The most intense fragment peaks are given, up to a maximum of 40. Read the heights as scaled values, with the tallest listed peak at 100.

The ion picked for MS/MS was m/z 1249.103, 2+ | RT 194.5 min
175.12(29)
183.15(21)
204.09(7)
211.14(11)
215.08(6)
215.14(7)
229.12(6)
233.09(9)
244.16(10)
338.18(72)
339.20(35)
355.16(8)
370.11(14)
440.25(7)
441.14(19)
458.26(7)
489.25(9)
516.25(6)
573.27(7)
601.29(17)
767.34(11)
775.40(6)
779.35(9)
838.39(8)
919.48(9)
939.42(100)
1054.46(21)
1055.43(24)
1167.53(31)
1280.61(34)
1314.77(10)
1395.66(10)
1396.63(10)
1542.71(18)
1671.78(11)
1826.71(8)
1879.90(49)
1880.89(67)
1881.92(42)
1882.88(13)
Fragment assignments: y1 (175.12) | y2 (338.18) | y6 (767.34) | y8 (939.42) | y10 (1167.53) | y11 (1280.61) | y13 (1542.71) | y16 (1880.89) | b2 (233.09) | b2-H2O (215.08) | PL-CO internal (183.15) | PL internal (211.14) | TL internal (215.14) | LD internal (229.12) | PLQ internal (339.20) | PLQFD internal (601.29)
Best candidate: MTLDGVPLQFDILDTAGQEDYR
How sure: confident, 99%
Close rivals: none close
Mods: none; Matched intensity: 59%; Bonds covered: 9 of 21; From protein: Putative ral (A0A3Q0KGP3); Position in protein: 47-68; Order taken from the database: M1-T2, L3-V6, P7-Q9, F10-D11, L13-D14, T15-A16, G17-D20

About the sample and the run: This sample is of Schistosoma mansoni origin. Sample details: material: male head; time: adult, 45 days after mouse infection; sex: male. Enzyme used for proteolysis: trypsin.